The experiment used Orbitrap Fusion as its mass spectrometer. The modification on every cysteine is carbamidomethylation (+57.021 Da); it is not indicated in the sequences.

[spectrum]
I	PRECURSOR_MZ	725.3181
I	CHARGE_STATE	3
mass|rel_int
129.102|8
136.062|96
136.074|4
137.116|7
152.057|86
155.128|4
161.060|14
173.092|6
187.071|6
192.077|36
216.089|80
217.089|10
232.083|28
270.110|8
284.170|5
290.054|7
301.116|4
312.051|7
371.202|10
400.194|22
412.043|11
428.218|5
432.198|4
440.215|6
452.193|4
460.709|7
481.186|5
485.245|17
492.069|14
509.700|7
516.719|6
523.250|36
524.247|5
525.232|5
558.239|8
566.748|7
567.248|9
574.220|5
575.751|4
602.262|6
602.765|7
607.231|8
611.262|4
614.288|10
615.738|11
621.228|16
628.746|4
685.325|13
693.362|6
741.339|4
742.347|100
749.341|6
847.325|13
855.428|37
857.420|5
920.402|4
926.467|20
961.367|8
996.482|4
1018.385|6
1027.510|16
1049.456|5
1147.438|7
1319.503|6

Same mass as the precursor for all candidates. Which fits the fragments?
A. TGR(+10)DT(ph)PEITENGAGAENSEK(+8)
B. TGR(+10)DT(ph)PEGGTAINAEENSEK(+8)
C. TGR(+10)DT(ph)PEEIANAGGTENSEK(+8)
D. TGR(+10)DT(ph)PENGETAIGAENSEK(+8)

Selected: D, TGR(+10)DT(ph)PENGETAIGAENSEK(+8).

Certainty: 0.95
Explained peaks: 155.128 y1, 284.170 y2, 371.202 y3, 485.245 y4, 614.288 y5, 685.325 y6, 742.347 y7, 855.428 y8, 428.218 y8^2+, 926.467 y9, 1027.510 y10, 440.215 b4, 621.228 b5, 847.325 b7, 961.367 b8, 481.186 b8^2+, 1018.385 b9, 509.700 b9^2+, 1147.438 b10, 574.220 b10^2+, 1319.503 b12, 137.116 y1-18, 523.250 b5-98, 749.341 b7-98, 432.198 b8-98^2+, 920.402 b9-98, 460.709 b9-98^2+, 1049.456 b10-98, 525.232 b10-98^2+, 575.751 b11-98^2+, 615.738 b11-18^2+, 173.092 int TA, 187.071 int GE, 301.116 int ENG, 524.247 b5-98 13C